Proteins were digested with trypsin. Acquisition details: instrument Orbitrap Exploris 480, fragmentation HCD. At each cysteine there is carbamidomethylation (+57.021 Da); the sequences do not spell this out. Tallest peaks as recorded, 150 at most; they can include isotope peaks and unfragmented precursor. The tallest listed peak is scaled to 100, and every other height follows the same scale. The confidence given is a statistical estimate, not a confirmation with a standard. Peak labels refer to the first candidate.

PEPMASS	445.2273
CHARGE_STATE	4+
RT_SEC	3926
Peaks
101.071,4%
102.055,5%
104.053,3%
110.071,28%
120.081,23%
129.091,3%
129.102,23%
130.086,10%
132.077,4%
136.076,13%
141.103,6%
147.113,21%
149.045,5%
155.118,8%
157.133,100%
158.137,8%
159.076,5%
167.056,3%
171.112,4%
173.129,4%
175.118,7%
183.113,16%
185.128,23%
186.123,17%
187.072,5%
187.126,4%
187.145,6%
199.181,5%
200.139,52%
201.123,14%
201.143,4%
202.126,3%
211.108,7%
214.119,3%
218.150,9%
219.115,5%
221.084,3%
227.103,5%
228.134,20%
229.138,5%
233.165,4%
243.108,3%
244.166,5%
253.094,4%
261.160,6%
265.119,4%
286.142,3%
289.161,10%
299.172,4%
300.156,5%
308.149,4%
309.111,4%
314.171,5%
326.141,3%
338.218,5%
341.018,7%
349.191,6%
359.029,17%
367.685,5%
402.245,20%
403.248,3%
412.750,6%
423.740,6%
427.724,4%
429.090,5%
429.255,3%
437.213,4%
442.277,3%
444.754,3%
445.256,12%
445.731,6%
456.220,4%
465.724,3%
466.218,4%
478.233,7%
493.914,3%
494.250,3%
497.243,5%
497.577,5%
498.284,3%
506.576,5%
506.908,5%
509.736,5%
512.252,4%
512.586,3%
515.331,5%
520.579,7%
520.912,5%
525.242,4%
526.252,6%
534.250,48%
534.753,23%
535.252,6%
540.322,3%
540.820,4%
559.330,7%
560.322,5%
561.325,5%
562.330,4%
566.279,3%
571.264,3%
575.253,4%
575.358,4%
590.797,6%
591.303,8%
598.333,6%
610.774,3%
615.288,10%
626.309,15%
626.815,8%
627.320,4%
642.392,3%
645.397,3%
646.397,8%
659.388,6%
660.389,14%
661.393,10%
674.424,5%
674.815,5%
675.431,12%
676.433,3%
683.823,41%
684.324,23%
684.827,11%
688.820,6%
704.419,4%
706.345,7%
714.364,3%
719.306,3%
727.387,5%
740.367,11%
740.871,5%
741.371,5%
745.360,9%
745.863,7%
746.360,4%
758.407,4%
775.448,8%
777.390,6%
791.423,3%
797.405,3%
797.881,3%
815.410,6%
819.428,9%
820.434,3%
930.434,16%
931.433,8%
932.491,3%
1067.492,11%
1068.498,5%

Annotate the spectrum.
157.133 is a2, 200.139 is y2-H2O, 534.250 is y9 2+, 683.823 is y12 2+, 110.071 is immonium H, 129.102 is y1-H2O, 684.324 is y12 2+ iso1, 534.753 is y9 2+ iso1, 185.128 is b2, 147.113 is y1, 228.134 is LN internal, 930.434 is y8, 626.309 is y11 2+, 201.123 is y2-NH3, 740.367 is y13 2+, 1067.492 is y9, 684.827 is y12 2+ iso2, 130.086 is y1-NH3, 615.288 is y5, 218.150 is y2, 591.303 is y10 2+ iso1, 626.815 is y11 2+ iso1, 931.433 is y8 iso1, 158.137 is a2 iso1, 478.233 is y4, 706.345 is b13-H2O 2+, 535.252 is y9 2+ iso2, 590.797 is y10 2+, 815.410 is y7, 349.191 is y3, 300.156 is LDA internal, 159.076 is DA-CO internal, 741.371 is y13 2+ iso2, 229.138 is LN internal iso1, 740.871 is y13 2+ iso1, 1068.498 is y9 iso1, 102.055 is immonium E, 674.815 is y12-H2O 2+, 187.072 is DA internal, 308.149 is y5 2+, 299.172 is b3, 253.094 is HD internal, 627.320 is y11 2+ iso2, 525.242 is y9-H2O 2+, 201.143 is y2-H2O iso1, 456.220 is y12 3+, 437.213 is DAIH internal, 202.126 is y2-NH3 iso1, 493.914 is y13 3+, 465.724 is y8 2+, 494.250 is y13 3+ iso1, 104.053 is immonium M, 797.405 is y7-H2O, 714.364 is y6

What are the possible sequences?
#1 ALNLDAIHDTVHEMAK, probability 0.99

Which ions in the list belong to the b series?
b2 and b3.

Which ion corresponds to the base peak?
The peak at m/z 157.133 is a2: the first 2 residues (AL), charge 1+, minus CO.

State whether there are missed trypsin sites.
Zero.